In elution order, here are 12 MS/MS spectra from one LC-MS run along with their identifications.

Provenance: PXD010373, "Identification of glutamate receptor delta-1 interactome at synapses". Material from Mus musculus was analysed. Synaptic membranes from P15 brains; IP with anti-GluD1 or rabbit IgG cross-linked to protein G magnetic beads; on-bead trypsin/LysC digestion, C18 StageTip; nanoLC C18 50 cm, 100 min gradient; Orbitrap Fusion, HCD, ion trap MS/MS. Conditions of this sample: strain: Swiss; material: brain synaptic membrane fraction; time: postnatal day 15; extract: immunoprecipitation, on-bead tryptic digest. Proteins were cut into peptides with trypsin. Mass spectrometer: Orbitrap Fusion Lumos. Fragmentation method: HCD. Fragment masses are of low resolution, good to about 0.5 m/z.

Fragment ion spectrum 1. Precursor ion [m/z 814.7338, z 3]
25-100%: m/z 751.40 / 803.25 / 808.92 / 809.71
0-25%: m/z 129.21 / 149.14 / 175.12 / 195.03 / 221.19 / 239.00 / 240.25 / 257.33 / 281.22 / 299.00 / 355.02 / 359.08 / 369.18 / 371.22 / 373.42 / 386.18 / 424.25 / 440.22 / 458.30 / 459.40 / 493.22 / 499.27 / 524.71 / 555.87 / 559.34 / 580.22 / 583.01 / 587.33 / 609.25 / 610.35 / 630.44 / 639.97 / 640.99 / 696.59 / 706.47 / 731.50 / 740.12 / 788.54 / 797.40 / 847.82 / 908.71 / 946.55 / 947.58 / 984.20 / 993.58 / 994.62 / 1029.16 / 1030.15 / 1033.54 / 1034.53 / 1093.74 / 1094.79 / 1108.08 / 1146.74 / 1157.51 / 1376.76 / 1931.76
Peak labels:
y_1	175.12
y_4	458.30
y_5	559.34
y_6	630.44
y_7	731.50
y_9	946.55
y_10	1033.54
y_13	1376.76
y_17 2+	908.71
y_20 2+	1029.16
y_21 2+	1093.74
b_2 2+	129.21
b_3	386.18
b_12-H2O 2+	639.97
b_13-H2O 2+	696.59
b_14-H2O 2+	740.12
b_19-H2O 2+	984.20
precursor-H2O 3+	808.92
y_4 M+1	459.40
y_10 M+1	1034.53
Best candidate: QKEAGLSQSHDDLSNTTATPSVR (firm, 99%)
Monoisotopic mass: 2441.1783 Da

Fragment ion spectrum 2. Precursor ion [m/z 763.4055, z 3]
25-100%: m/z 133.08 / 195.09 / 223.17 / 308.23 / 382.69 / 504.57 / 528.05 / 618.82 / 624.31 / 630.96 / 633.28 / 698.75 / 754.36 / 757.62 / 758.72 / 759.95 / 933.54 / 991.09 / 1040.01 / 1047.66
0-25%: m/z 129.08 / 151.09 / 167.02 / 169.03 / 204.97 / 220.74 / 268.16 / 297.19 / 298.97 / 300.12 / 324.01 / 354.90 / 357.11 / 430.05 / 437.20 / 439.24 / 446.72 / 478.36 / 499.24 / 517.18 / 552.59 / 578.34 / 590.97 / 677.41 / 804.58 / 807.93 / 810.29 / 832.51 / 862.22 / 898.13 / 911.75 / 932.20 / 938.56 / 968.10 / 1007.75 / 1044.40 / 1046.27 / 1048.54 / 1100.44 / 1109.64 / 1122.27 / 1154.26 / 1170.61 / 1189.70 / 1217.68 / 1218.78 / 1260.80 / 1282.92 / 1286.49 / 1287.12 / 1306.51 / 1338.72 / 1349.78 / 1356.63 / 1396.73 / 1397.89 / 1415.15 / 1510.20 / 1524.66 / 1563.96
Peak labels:
y_7 2+	446.72
y_8	1007.75
y_8 2+	504.57
y_14 2+	898.13
y_15 2+	933.54
y_16 2+	991.09
y_17 2+	1047.66
b_2	195.09
b_3	308.23
b_9 2+	528.05
b_12	1396.73
b_13	1524.66
y_10-NH3	1217.68
y_13-H2O 2+	832.51
a_2	167.02
b_7 2+ or y_6 2+	382.69
b_12 2+ or y_17 3+	698.75
precursor-H2O 3+	757.62
y_10-NH3 M+1	1218.78
b_12 M+1	1397.89
Best candidate: GHIDALRYQINDKPHNQIR (firm, 99%)
Monoisotopic mass: 2287.1934 Da; Protein's organism: Mus musculus

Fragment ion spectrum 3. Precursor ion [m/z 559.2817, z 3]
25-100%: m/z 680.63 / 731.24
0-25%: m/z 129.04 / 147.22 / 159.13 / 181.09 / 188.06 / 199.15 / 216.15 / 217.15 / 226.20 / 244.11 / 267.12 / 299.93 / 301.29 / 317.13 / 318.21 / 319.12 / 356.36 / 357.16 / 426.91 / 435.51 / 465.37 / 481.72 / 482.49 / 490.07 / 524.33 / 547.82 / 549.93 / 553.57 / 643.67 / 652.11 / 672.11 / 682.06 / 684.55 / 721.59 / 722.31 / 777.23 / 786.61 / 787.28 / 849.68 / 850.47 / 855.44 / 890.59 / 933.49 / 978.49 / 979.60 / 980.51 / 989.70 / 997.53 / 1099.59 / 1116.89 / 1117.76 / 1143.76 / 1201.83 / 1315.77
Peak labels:
y_1	147.22
y_3	318.21
y_4	465.37
y_11 2+	652.11
y_12 2+	680.63
y_13 2+	731.24
b_2	216.15
b_3	317.13
y_1-H2O	129.04
y_2-NH3	244.11
b_2-NH3	199.15
precursor-H2O 3+	553.57
W immonium	159.13
Best candidate: SQTGWPRGVNQFGNK (firm, 99%)
Monoisotopic mass: 1674.8227 Da; Protein's organism: Mus musculus

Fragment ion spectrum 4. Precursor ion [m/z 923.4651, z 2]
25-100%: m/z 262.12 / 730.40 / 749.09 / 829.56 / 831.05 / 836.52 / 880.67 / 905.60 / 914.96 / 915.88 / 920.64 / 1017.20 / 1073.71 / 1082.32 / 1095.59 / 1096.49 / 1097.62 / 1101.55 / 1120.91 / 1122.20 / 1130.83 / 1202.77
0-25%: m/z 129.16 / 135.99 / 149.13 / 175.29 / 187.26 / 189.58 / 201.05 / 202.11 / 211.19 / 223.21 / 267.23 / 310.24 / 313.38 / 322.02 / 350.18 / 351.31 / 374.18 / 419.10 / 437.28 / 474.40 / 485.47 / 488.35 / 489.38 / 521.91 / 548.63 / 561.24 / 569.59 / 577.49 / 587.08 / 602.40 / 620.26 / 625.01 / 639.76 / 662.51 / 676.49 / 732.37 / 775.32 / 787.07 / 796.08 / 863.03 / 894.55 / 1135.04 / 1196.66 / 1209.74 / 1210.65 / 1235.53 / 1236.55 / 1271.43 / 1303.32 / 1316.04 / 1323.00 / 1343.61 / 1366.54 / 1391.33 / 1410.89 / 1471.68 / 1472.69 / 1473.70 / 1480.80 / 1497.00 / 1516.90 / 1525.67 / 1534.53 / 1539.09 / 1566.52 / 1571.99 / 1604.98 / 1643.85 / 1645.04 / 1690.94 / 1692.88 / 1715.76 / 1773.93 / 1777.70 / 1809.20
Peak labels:
y_2	262.12
y_4	474.40
y_6	602.40
y_7	730.40
y_8	829.56
y_10	1095.59
y_14 2+	749.09
b_2	350.18
b_3	437.28
b_13	1471.68
b_15 2+	836.52
b_3-H2O	419.10
b_5-H2O	620.26
a_15	1643.85
y_10 M+1	1096.49
b_13 M+1	1472.69
Best candidate: YWSSNIHEVQGAVLSR (firm, 99%)
Monoisotopic mass: 1844.9169 Da; Protein's organism: Mus musculus

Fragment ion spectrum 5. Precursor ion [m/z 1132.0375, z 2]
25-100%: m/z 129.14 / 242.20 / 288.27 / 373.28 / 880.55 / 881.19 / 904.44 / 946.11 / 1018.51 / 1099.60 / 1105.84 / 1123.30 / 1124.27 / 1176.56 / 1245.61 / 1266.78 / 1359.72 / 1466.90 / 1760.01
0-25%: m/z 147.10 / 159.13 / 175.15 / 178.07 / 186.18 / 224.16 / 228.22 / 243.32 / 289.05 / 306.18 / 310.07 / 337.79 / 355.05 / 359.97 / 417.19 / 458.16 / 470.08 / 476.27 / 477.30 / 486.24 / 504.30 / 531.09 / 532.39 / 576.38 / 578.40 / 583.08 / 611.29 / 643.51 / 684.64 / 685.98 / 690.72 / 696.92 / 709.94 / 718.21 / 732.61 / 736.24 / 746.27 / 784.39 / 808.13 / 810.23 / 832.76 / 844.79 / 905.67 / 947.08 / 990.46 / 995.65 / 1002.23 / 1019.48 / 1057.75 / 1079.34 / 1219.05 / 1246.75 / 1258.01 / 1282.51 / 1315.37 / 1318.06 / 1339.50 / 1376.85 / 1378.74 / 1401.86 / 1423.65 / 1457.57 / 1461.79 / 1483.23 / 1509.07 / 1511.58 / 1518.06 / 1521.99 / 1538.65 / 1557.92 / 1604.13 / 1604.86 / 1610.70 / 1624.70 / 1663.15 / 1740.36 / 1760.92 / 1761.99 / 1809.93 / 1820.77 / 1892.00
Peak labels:
y_1	175.15
y_2	288.27
y_4	532.39
y_8	904.44
y_9	1018.51
y_12	1401.86
y_16	1760.01
y_16 2+	880.55
y_17 2+	946.11
b_2	159.13
b_4	373.28
b_5	504.30
b_12	1245.61
b_13	1359.72
y_10-H2O	1099.60
b_3-H2O	242.20
b_5-H2O	486.24
a_5	476.27
precursor-H2O 2+	1123.30
y_9 M+1	1019.48
b_12 M+1	1246.75
y_16 M+1	1760.92
Best candidate: ASTIMPSSSFHVNPTSSEDLR (firm, 99%)
Monoisotopic mass: 2262.0587 Da; Protein's organism: Mus musculus

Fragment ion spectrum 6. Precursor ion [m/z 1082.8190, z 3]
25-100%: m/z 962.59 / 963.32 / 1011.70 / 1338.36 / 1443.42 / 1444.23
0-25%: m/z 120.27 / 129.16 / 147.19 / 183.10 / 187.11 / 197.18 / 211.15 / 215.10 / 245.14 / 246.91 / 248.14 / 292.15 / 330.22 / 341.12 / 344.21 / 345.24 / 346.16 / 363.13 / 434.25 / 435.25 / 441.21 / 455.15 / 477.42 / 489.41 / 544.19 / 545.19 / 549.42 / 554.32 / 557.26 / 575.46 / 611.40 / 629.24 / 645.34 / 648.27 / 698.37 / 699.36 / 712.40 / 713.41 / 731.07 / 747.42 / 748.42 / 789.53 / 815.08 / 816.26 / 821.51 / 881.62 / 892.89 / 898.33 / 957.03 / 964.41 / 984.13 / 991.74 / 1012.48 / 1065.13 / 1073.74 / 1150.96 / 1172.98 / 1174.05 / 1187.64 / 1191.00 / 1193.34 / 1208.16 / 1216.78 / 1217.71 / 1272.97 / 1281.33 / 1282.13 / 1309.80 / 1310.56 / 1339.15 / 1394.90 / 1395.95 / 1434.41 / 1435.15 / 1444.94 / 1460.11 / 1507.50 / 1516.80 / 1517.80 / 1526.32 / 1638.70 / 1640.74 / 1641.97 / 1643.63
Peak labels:
y_1	147.19
y_2	248.14
y_3	363.13
y_5	648.27
y_15	1640.74
y_22 2+	1172.98
y_23 2+	1216.78
y_24 2+	1281.33
y_25 2+	1309.80
y_26 2+	1338.36
y_27 2+	1394.90
y_28 2+	1443.42
y_28 3+	962.59
y_29 2+	1516.80
y_29 3+	1011.70
b_2	215.10
y_1-H2O	129.16
y_3-NH3	346.16
b_2-H2O	197.18
b_3-H2O	344.21
a_2	187.11
F immonium	120.27
Best candidate: ITFPLGGESGTSQSEDSASSSSEDIEERDTK (firm, 99%)
Monoisotopic mass: 3245.4331 Da; Protein's organism: Mus musculus

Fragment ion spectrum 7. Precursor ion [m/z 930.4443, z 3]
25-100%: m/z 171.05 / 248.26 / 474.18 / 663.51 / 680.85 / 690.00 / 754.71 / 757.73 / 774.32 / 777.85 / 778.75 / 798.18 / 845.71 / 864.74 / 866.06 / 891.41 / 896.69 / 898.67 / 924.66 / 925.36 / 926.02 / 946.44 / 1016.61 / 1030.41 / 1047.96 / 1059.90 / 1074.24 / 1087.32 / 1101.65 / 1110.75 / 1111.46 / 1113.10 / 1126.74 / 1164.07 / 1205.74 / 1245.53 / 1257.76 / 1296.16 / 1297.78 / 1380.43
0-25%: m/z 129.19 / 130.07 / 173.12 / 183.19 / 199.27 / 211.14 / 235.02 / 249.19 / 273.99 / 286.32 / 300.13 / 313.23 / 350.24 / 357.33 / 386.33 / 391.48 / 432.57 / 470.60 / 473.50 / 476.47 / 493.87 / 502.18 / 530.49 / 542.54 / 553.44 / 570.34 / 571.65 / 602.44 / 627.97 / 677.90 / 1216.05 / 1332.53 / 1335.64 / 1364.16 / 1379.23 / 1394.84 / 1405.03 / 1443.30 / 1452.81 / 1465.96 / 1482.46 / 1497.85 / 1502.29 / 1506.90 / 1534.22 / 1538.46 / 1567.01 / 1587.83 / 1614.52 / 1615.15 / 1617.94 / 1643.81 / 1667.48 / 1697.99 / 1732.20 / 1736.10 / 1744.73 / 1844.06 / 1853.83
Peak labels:
y_2	248.26
y_4	474.18
y_5	602.44
y_7	774.32
y_8	845.71
y_9	946.44
y_10 2+	530.49
y_19 2+	1110.75
y_22 2+	1245.53
y_23 2+	1296.16
y_23 3+	864.74
y_24 3+	896.69
b_2	199.27
b_3	300.13
b_4	357.33
b_6	570.34
b_11 2+	627.97
b_13 2+	757.73
b_14	1643.81
b_15 2+	866.06
y_1-NH3	130.07
y_24-H2O 2+	1335.64
a_2	171.05
precursor-H2O 3+	924.66
Best candidate: TPTGNVWMTHEEMESLTAATKPETK (firm, 99%)
Monoisotopic mass: 2788.3048 Da; Protein's organism: Mus musculus

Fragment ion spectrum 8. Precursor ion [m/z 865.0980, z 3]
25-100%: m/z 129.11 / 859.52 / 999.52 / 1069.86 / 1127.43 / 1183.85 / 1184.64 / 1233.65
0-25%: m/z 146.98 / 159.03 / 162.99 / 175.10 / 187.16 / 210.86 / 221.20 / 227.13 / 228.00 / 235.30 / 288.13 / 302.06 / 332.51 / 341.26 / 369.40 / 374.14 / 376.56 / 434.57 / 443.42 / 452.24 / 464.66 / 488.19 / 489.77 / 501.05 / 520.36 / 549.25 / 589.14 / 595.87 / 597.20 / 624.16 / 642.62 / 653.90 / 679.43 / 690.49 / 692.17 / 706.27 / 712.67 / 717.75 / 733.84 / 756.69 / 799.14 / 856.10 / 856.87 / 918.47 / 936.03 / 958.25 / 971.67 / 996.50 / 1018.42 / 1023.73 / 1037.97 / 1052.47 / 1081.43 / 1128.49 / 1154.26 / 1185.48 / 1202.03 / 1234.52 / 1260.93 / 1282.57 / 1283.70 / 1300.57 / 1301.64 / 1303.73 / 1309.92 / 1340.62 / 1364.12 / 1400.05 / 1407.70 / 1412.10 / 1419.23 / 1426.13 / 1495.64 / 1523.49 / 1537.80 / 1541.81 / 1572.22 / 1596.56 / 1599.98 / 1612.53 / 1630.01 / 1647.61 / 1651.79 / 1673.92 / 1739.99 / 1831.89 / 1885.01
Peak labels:
y_1	175.10
y_2	288.13
y_6 2+	434.57
y_10	1282.57
y_17 2+	1069.86
y_18 2+	1127.43
y_19 2+	1183.85
b_2	228.00
b_3	341.26
b_12 2+	706.27
precursor-H2O 3+	859.52
W immonium	159.03
Best candidate: KVIDANQREAWVSNDTYWELR (firm, 98%)
Monoisotopic mass: 2592.2721 Da; Protein's organism: Mus musculus

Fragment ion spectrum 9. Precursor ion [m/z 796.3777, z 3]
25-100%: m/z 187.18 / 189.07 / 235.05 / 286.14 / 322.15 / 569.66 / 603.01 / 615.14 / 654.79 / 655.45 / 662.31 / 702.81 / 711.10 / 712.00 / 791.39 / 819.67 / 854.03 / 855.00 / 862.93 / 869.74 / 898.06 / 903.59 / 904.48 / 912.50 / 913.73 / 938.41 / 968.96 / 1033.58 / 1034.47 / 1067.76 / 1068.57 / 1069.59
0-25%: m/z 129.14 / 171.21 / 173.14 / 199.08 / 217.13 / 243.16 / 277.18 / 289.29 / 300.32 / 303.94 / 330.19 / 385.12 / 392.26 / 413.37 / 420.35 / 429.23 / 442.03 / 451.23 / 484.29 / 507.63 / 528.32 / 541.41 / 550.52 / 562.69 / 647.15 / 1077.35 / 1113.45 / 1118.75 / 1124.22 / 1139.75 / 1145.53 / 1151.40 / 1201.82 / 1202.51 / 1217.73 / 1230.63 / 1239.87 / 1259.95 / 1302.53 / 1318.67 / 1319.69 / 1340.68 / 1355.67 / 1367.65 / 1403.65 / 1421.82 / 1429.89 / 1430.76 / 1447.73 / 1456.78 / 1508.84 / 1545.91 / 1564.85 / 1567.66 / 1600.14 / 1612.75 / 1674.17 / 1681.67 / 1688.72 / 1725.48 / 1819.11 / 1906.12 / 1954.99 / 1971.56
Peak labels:
y_2	235.05
y_3	322.15
y_4	451.23
y_14	1564.85
b_9 2+	562.69
b_10 3+	413.37
b_11 2+	654.79
b_12	1421.82
b_13	1508.84
b_14 2+	819.67
b_15 2+	862.93
b_16 2+	912.50
b_17 2+	968.96
b_19 2+	1077.35
y_2-H2O	217.13
b_12-H2O	1403.65
b_15-H2O 2+	854.03
b_16-H2O 2+	903.59
b_20-H2O 2+	1118.75
Best candidate: KHGAEHYWDLALSESVLESTD (firm, 99%)
Monoisotopic mass: 2386.1077 Da; Protein's organism: Mus musculus

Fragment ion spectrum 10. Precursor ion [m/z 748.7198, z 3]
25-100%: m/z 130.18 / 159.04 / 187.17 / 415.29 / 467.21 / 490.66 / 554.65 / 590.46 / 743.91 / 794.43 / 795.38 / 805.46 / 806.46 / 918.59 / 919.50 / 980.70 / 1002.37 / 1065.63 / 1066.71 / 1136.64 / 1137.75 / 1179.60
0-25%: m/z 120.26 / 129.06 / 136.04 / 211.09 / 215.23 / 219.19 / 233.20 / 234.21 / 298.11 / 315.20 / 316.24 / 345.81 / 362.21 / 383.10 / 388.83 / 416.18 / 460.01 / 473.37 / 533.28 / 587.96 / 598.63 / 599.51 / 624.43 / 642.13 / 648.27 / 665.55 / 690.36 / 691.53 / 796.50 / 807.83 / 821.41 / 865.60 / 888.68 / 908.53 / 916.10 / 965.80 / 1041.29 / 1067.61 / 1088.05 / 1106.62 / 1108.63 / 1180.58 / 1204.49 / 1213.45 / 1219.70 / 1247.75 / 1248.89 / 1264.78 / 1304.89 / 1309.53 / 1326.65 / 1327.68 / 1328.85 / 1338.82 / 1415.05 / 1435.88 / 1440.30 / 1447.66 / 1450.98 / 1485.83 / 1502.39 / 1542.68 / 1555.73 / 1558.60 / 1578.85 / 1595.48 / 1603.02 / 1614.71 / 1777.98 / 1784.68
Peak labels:
y_3	362.21
y_6	690.36
y_6 2+	345.81
y_7	805.46
y_8	918.59
y_8 2+	460.01
y_9	1065.63
y_9 2+	533.28
y_10	1136.64
y_11	1264.78
y_12	1450.98
y_15	1777.98
b_3	467.21
b_6	794.43
b_8	1108.63
b_8 2+	554.65
b_9	1179.60
b_9 2+	590.46
b_10	1326.65
b_13 2+	821.41
y_1-NH3	130.18
y_4-NH3	473.37
a_1 or y_1-H2O	129.06
F immonium	120.26
Y immonium	136.04
W immonium	159.04
b_6 M+1	795.38
y_7 M+1	806.46
y_8 M+1	919.50
y_9 M+1	1066.71
y_10 M+1	1137.75
b_9 M+1	1180.58
Best candidate: RFYPTEWQAFIDSLQSKK (firm, 99%)
Monoisotopic mass: 2243.1375 Da; Protein's organism: Mus musculus

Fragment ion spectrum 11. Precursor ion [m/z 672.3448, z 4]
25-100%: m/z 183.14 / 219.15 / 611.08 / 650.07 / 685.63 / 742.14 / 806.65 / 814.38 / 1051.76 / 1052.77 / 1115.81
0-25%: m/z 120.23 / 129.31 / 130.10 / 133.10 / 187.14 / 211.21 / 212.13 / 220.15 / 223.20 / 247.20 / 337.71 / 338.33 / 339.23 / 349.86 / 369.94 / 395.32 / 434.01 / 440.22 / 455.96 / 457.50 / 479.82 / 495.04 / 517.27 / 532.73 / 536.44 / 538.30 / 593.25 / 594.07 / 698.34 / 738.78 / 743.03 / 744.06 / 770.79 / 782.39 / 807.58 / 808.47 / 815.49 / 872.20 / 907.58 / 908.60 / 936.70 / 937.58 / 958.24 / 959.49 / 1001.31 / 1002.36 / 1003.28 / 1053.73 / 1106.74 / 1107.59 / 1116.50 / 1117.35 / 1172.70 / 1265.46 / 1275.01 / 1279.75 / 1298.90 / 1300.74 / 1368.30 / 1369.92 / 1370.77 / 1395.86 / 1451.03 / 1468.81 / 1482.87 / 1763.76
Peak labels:
y_2	338.33
y_8 2+	593.25
y_9	1298.90
y_9 2+	650.07
y_10 2+	685.63
y_11	1482.87
y_11 2+	742.14
y_11 3+	495.04
y_12 2+	806.65
y_13 2+	872.20
y_14 2+	936.70
y_15 2+	1001.31
y_16 2+	1051.76
y_17 2+	1115.81
y_19 3+	814.38
b_2	247.20
y_17-H2O 2+	1106.74
a_2	219.15
y_12 3+ or b_9 2+	538.30
F immonium	120.23
Best candidate: FVPIQTEEMELAIFEKWKEYR (firm, 99%)
Monoisotopic mass: 2685.3513 Da; Protein's organism: Mus musculus

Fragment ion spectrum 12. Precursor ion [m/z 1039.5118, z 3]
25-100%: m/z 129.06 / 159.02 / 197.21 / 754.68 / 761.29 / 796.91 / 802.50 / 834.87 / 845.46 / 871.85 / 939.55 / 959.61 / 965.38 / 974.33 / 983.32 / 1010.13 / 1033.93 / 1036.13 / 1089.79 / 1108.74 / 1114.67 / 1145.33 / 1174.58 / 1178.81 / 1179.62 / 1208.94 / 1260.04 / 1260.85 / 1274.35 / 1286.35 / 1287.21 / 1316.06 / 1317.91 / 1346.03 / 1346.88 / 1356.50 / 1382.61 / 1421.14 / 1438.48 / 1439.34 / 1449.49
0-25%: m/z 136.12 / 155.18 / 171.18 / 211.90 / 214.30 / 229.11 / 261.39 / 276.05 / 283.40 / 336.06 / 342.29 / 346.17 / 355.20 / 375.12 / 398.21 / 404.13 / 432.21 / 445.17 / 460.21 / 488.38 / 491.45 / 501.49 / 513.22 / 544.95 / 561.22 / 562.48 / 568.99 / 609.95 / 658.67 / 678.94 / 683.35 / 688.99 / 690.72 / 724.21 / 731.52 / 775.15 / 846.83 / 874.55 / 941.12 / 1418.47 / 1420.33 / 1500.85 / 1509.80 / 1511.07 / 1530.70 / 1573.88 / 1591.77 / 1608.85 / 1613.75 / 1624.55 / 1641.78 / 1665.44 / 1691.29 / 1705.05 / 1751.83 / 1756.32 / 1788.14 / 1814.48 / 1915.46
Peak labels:
y_2	276.05
y_3	375.12
y_4	488.38
y_6	731.52
y_7	802.50
y_9 2+	501.49
y_10 2+	544.95
y_16 2+	939.55
y_17 2+	983.32
y_20 2+	1178.81
y_21 2+	1260.04
y_22 2+	1317.91
y_23 2+	1346.03
y_25 2+	1438.48
b_3	355.20
b_7	761.29
b_25 2+	1421.14
a_4	398.21
precursor-H2O 3+	1033.93
Y immonium	136.12
W immonium	159.02
Best candidate: KILAGDYEFDSPYWDDISQAAKDLVTR (firm, 99%)
Monoisotopic mass: 3115.5138 Da; Protein's organism: Mus musculus